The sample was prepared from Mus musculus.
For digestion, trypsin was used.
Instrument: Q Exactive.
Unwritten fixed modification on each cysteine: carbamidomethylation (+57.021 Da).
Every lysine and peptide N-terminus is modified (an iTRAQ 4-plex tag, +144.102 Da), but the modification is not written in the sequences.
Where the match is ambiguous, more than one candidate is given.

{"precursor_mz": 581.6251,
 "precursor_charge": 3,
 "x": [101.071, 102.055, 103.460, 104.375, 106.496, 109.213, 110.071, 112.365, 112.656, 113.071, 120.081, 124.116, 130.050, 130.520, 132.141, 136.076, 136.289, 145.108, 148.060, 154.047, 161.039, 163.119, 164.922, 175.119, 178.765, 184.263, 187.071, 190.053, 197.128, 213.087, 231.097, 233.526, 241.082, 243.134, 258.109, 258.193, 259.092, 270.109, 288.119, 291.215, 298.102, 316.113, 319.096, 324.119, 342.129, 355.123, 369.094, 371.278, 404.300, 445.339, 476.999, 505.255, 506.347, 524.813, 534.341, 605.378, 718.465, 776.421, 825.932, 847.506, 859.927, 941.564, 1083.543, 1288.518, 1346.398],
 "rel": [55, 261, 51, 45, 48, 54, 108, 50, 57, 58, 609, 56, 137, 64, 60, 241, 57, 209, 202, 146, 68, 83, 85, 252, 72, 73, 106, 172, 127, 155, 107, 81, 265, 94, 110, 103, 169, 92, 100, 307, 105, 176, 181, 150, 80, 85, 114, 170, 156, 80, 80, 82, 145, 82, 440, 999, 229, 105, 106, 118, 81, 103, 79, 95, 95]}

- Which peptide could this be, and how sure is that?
  LLYAIEETEGFGQE (prob. 99%)

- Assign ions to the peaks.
  101.071 (immonium Q), 102.055 (immonium E), 120.081 (immonium F), 130.050 (y1-H2O+), 136.076 (immonium Y), 145.108 (whole tag), 148.060 (y1+), 187.071 (internal EG), 213.087 (internal ET-H2O), 231.097 (internal ET), 243.134 (internal IE), 258.109 (y2-H2O+), 258.193 (b1+), 259.092 (y2-NH3+), 270.109 (internal TEG-H2O), 288.119 (internal TEG), 316.113 (y3-NH3+), 371.278 (b2+), 506.347 (a3+), 534.341 (b3+), 605.378 (b4+), 718.465 (b5+), 847.506 (b6+)

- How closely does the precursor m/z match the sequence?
  Expected m/z 581.6250; deviation +0.1 ppm.

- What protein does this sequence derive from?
  NEDD4-like E3 ubiquitin-protein ligase WWP2 (Wwp2, Q9DBH0), residues 857 to 870.